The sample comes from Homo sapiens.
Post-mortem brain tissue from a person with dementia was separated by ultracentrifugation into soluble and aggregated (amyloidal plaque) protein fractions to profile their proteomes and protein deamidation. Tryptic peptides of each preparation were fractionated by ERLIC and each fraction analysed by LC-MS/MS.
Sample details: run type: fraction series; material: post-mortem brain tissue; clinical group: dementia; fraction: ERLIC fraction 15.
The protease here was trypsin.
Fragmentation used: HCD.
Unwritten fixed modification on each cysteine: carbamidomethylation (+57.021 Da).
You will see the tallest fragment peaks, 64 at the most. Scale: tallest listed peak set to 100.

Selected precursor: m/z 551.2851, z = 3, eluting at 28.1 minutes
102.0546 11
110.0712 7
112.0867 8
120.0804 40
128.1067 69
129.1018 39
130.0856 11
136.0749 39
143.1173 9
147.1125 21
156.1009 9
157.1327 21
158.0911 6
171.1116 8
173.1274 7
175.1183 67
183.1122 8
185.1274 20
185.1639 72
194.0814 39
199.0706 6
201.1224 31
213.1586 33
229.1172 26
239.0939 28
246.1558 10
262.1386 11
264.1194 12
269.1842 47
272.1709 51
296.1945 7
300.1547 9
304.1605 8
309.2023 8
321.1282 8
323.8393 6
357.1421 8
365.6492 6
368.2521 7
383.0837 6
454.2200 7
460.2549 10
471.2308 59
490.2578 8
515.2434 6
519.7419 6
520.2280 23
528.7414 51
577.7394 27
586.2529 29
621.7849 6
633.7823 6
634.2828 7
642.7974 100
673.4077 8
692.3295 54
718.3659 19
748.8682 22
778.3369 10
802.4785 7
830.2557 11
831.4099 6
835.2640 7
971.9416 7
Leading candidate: [+42.0106]-ILVLDDTNHERER
Confidence: 99%
Modifications: acetylation on the N-terminus
Precursor mass error: +0.6 ppm
Share of listed intensity explained: 60%
Protein: 2',3'-cyclic-nucleotide 3'-phosphodiesterase (CNP, P09543)
Protein positions: 118-130
Order taken from the database: T7-E10
Identified fragments: y1 175.1183, y2 304.1605, y3 460.2549, y7 2+ 471.2308, y8 2+ 528.7414, y9 2+ 586.2529, y10 2+ 642.7974, y11 2+ 692.3295, y12 2+ 748.8682, b1 156.1009, b2 269.1842, b3 368.2521, y1-NH3 158.0911, y8-H2O 2+ 519.7419, y8-NH3 2+ 520.2280, y9-NH3 2+ 577.7394, y10-H2O 2+ 633.7823, y10-NH3 2+ 634.2828, a1 128.1067, internal LV-CO 185.1639, internal LD-CO 201.1224, internal LV 213.1586, internal LD 229.1172, imm. E 102.0546, imm. H 110.0712, imm. R-NH3 112.0867